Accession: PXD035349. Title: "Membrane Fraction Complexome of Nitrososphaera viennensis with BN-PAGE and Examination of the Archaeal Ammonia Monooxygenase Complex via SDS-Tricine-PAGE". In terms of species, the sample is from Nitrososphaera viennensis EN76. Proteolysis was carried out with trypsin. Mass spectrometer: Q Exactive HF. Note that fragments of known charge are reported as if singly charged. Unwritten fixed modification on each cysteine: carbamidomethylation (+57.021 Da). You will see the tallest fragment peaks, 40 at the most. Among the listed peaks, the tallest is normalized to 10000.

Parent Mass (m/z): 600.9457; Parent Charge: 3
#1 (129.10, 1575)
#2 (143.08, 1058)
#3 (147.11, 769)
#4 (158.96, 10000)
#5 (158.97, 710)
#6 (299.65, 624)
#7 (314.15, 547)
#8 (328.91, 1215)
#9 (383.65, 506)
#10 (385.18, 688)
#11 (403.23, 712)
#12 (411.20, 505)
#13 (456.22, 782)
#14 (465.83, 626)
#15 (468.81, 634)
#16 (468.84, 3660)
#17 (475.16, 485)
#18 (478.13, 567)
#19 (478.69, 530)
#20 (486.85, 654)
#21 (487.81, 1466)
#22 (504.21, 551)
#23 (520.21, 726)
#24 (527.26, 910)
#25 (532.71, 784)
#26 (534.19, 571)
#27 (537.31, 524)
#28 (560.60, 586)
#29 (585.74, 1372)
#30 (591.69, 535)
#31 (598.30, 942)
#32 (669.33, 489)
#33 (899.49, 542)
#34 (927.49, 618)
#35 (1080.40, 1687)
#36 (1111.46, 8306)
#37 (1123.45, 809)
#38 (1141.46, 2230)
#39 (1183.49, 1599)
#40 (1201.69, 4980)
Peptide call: AAGGGAAAAAADSNNNNANAK [high]
Mods: none
Elemental formula: C69H113N27O30
Bonds covered: 9 of 20
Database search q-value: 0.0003
Taxon: Nitrososphaera viennensis
Measured neutral mass: 1799.815 Da
Order taken from the database: A11-N17, A18-A20
Matched peaks: [(147.11, "y1"), (403.23, "y4"), (143.08, "b2"), (314.15, "b5"), (385.18, "b6"), (456.22, "b7"), (527.26, "b8"), (598.30, "b9"), (669.33, "b10"), (129.10, "y1-H2O")]